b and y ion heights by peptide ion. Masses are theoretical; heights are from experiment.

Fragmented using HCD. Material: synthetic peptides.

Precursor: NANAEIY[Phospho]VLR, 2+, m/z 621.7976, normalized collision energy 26
175.119 13 (y1);
186.087 86 (b2);
288.203 9 (y2);
300.130 28 (b3);
371.167 34 (b4);
372.196 3 (y5++);
387.271 9 (y3);
436.717 3 (y6++);
472.236 6 (y7++);
500.210 12 (b5);
529.258 20 (y8++);
564.776 8 (y9++);
613.294 46 (b6);
630.301 76 (y4);
743.385 90 (y5);
856.324 2 (b7);
872.428 53 (y6);
943.465 100 (y7);
1057.508 83 (y8);
1068.476 3 (b9);
1128.545 2 (y9)

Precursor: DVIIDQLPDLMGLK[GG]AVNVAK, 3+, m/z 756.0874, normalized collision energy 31
147.113 4 (y1);
215.103 69 (b2);
218.150 9 (y2);
317.218 3 (y3);
328.187 56 (b3);
422.256 3 (y7++);
431.261 12 (y4);
441.271 9 (b4);
507.309 4 (y9++);
530.330 5 (y5);
556.298 2 (b5);
572.829 3 (y10++);
601.367 15 (y6);
629.371 5 (y11++);
684.356 5 (b6);
686.884 2 (y12++);
735.411 100 (y13++);
791.953 28 (y14++);
797.440 6 (b7);
843.505 14 (y7);
855.982 4 (y15++);
913.496 37 (y16++);
956.589 4 (y8);
970.038 25 (y17++);
1013.610 32 (y9);
1026.580 6 (y18++);
1144.651 16 (y10);
1253.645 2 (b11);
1257.735 4 (y11);
1372.762 5 (y12);
1469.814 42 (y13)

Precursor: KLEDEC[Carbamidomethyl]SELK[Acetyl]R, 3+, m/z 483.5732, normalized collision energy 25
175.119 18 (y1);
229.658 11 (y3++);
242.186 5 (b2);
308.153 7 (b5++);
337.695 10 (y5++);
345.224 36 (y2);
371.229 9 (b3);
388.168 1 (b6++);
417.711 11 (y6++);
458.309 100 (y3);
486.256 17 (b4);
587.351 58 (y4);
615.298 45 (b5);
674.383 77 (y5);
775.329 25 (b6);
834.414 5 (y6);
862.361 17 (b7);
991.404 15 (b8)

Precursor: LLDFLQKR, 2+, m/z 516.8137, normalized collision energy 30
175.119 31 (y1);
227.175 19 (b2);
342.202 13 (b3);
346.216 19 (y5++);
403.730 31 (y6++);
431.272 13 (y3);
460.272 59 (y7++);
489.271 9 (b4);
544.357 15 (y4);
691.425 31 (y5);
806.452 100 (y6);
919.536 19 (y7)

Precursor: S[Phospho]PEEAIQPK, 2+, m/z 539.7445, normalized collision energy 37
147.113 11 (y1);
243.158 1 (y4++);
244.166 100 (y2);
265.058 4 (b2);
372.224 13 (y3);
394.101 4 (b3);
456.245 18 (y8++);
485.308 11 (y4);
556.345 25 (y5);
594.181 1 (b5);
685.388 52 (y6);
814.430 23 (y7);
911.483 5 (y8)